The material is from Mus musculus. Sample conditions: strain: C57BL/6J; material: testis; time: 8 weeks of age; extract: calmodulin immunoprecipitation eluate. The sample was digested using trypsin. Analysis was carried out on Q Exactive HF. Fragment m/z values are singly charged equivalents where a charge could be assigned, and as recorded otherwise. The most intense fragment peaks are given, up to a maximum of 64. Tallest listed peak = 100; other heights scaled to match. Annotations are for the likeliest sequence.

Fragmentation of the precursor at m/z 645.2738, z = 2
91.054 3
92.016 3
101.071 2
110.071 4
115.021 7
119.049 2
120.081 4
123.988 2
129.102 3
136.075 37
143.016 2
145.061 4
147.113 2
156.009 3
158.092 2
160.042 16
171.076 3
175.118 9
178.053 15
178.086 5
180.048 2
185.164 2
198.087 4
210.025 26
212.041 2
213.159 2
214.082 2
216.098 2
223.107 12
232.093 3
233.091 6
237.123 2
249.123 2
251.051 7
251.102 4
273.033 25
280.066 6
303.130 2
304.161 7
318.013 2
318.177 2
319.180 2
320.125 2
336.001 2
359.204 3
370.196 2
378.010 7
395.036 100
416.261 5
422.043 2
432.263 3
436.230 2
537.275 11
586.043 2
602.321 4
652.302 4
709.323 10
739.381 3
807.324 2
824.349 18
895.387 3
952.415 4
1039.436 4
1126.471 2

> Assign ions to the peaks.
| m/z | ion |
|---|---|
| 136.075 | immonium Y |
| 824.349 | y7 |
| 223.107 | a2 |
| 537.275 | y4 |
| 709.323 | y6 |
| 175.118 | y1 |
| 233.091 | b2-18 |
| 1039.436 | y10 |
| 120.081 | immonium F |
| 952.415 | y9 |
| 251.102 | b2 |
| 198.087 | int. SGA-18 |
| 652.302 | y5 |
| 895.387 | y8 |
| 232.093 | int. SSG |
| 1126.471 | y11 |
| 436.230 | y3 |
| 214.082 | int. SSG-18 |
| 320.125 | b3-18 |
| 216.098 | int. SGA |
| 303.130 | int. SSGA |
| 158.092 | y1-17 |
| 807.324 | y7-17 |

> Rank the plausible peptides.
YSSGAN(+0.98)GDTFNR (confidence 0.99)